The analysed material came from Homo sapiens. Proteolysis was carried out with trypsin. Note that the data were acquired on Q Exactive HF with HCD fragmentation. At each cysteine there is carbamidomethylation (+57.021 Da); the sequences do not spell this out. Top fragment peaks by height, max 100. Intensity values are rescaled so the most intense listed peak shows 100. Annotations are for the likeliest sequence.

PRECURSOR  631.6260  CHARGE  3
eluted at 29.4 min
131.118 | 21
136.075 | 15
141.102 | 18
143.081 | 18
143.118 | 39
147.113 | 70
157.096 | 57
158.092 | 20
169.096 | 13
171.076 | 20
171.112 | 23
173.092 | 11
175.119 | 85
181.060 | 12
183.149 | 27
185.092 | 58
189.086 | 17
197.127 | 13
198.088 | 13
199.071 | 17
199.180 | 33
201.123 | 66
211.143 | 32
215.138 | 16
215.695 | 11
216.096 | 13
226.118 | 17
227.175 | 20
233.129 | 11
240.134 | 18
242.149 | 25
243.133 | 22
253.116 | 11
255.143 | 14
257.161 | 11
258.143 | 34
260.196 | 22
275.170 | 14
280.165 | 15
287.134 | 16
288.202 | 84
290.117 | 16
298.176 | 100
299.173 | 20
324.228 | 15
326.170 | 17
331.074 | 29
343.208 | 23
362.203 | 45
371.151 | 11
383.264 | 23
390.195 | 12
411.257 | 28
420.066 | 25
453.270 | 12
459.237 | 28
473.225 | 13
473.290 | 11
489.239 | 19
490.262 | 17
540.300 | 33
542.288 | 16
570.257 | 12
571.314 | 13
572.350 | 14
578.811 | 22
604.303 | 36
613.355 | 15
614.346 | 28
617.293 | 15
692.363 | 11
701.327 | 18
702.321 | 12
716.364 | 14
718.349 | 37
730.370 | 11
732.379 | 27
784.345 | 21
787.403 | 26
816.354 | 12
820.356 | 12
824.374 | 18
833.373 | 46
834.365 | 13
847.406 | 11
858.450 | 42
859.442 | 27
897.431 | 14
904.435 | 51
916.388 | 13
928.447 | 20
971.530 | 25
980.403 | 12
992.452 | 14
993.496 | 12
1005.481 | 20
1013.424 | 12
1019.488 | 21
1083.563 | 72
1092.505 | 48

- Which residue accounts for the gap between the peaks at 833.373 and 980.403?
  Spacing 147.030 -> methionine (M) with oxidation, residue mass 147.035.

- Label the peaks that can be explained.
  [(147.11, "y1 +K"), (275.17, "y2 +Q"), (362.20, "y3 +S"), (490.26, "y4 +Q"), (604.30, "y5 +N"), (718.35, "y6 +N"), (833.37, "y7 +D"), (980.40, "y8 +M[+15.9949]"), (185.09, "b2 +SP"), (298.18, "b3 +L"), (411.26, "b4 +I"), (540.30, "b5 +E"), (257.16, "y2-H2O"), (258.14, "y2-NH3"), (173.09, "y3-NH3++"), (701.33, "y6-NH3"), (816.35, "y7-NH3"), (280.17, "b3-H2O"), (157.10, "a2"), (383.26, "a4"), (287.13, "int(TAN)"), (324.23, "int(PLI)"), (453.27, "int(PLIE)")]

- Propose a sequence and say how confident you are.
  SPLIESTANM[+15.9949]DNNQSQK
Confidence: almost certain, 99%